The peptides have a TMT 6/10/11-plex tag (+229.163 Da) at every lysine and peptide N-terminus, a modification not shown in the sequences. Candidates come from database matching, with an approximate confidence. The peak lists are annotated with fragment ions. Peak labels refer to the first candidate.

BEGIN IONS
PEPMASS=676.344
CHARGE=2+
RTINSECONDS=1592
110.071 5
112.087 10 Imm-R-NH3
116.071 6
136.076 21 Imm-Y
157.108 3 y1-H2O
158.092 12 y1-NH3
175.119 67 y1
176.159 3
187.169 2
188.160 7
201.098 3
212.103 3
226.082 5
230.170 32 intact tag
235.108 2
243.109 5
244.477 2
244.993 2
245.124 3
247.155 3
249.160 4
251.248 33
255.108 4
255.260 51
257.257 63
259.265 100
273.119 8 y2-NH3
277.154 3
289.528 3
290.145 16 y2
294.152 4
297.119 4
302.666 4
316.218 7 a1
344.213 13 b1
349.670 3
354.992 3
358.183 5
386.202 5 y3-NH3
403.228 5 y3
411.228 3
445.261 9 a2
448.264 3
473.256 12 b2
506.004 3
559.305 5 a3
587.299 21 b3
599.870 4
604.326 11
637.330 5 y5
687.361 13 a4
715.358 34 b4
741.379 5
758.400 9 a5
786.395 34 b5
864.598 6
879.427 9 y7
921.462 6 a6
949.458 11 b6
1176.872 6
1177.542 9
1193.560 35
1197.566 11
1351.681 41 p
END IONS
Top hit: NENQAYLDR
Certainty: 0.99
Theoretical neutral mass: 1350.6731 Da; Explained intensity: 48%; Bonds covered: 8 of 8; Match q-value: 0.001; Measured neutral mass: 1350.673 Da; Order not shown by the fragments: none

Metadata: The sample derives from Lathyrus oleraceus subsp. oleraceus. Sample conditions: material: seed protein isolate. The digestion used trypsin. Acquisition instrument: Q Exactive.